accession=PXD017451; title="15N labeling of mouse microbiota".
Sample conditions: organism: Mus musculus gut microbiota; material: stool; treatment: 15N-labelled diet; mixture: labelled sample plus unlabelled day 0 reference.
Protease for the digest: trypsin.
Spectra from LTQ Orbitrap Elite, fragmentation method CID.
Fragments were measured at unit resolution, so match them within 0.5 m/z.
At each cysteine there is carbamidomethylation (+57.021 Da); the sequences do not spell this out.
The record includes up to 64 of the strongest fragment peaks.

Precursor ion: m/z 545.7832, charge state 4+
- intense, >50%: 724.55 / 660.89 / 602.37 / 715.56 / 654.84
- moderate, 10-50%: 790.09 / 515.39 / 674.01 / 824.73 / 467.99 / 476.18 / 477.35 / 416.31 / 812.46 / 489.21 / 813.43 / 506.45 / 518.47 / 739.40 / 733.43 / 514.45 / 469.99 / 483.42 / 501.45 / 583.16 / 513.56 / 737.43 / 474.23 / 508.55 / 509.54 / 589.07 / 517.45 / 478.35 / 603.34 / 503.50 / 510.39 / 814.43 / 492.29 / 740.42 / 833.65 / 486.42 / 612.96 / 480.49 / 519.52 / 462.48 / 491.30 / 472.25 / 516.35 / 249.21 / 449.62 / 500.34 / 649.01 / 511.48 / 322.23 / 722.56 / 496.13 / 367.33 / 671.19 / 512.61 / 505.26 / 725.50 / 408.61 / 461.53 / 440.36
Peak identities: 416.31 -> y4, 515.39 -> y5, 602.37 -> y6, 733.43 -> y7, 722.56 -> y13^2, 660.89 -> y18^3, 737.43 -> b7, 674.01 -> b12^2, 724.55 -> b13^2, 790.09 -> b14^2, 833.65 -> b15^2, 491.30 -> b5-18, 492.29 -> b5-17, 516.35 -> y5 M+1, 603.34 -> y6 M+1
Sequences that fit:
* TVGHNIDLRPNETMSVAPTK 99%
Modifications: none
Theoretical neutral mass: 2179.1056 Da
Precursor mass error: -0.9 ppm
Intensity explained: 37%
Bond coverage: 7 of 19
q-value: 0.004
Measured neutral mass: 2179.104 Da
Residues the ladder does not order: T1-V2, G3-D7, L8-E12, A17-K20